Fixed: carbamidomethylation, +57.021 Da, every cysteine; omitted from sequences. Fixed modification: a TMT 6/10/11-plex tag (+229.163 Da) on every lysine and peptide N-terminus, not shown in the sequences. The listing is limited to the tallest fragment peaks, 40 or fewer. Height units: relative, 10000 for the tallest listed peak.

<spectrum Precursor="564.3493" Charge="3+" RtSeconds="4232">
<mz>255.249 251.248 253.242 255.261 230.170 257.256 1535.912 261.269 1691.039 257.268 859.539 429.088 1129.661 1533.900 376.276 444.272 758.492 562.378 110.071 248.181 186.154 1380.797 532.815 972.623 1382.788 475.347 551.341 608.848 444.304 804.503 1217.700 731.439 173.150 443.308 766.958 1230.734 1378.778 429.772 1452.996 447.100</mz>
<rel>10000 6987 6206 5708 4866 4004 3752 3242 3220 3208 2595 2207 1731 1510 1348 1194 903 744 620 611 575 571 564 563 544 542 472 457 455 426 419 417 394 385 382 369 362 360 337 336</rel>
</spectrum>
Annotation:
y1 +K	376.276
y2 +V	475.347
y3 +S	562.378
y5 +LE	804.503
b3 +KGN	758.492
b4^2 +E	444.272
b6 +LE	1129.661
b7^2 +S	608.848
parent	1691.039
intact tag	230.170
Rank 1: KGNELESVK
Probability: 0.90
Modifications: only the fixed ones; Chemical formula: C66[13C]12H134N15[15N]3O22; Calculated mass: 1690.0234 Da; Precursor mass error: +1.6 ppm; Matched intensity: 21%; Backbone bonds with an ion: 5 of 8; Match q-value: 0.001; From protein: cAMP-dependent protein kinase (A0A3Q2CJ34); Organism: Cyprinodon variegatus

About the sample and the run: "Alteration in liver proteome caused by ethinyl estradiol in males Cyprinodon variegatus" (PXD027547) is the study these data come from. Derived from Cyprinodon variegatus. Recorded for this sample: run type: fraction series; material: liver; sex: male; TMT mix: 5 ethinyl estradiol 100 ng/L pools and 5 solvent control (DMSO) pools; time: 7 days exposure. Peptides were generated by digestion with trypsin. Acquisition instrument: LTQ Orbitrap Elite.